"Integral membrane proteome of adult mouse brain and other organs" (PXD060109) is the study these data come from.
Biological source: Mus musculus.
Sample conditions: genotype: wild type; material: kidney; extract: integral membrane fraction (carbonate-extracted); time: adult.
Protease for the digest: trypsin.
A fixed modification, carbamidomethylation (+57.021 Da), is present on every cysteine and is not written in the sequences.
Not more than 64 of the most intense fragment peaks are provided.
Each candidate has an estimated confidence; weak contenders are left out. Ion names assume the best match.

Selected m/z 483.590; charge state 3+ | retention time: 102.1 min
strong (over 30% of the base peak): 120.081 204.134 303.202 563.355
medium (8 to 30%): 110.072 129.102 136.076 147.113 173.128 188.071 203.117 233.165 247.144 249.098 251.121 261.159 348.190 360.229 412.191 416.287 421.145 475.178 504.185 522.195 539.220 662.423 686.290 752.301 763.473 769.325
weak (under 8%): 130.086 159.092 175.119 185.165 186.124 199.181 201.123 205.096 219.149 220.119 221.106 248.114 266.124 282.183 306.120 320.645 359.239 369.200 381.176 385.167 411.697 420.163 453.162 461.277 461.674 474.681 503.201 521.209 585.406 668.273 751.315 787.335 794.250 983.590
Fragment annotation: y1 +K (147.113); y2 +G (204.134); y3 +V (303.202); y4 +L (416.287); y5 +F (563.355); y5++ (282.183); y6 +V (662.423); y7 +T (763.473); b2 +QH (266.124); b5 +GDT (539.220); b6 +F (686.290); b7 +T (787.335); y1-H2O (129.102); y1-NH3 (130.086); y2-H2O (186.124); b2-H2O (248.114); b2-NH3 (249.098); b3-NH3 (306.120); b4-H2O (420.163); b4-NH3 (421.145); b5-H2O (521.209); b5-NH3 (522.195); b6-H2O (668.273); b7-H2O (769.325); b7-H2O++ (385.167); internal TV-CO (173.128); internal TV (201.123); internal VF-CO (219.149); internal FL-CO (233.165); internal VF (247.144); internal FL (261.159); internal FTV (348.190); internal VFL (360.229); internal TVFL (461.277); immonium H (110.072); immonium F (120.081)
Proposed peptide: QHGDTFTVFLVGK
P(correct): 99%
Competing matches: none close
Modifications: none | Calculated monoisotopic mass: 1447.7460 Da | Intensity explained: 72% | Protein match: Cytochrome P450 7B1 (Cyp7b1, Q60991) | Location: 74-86 | Organism: Mus musculus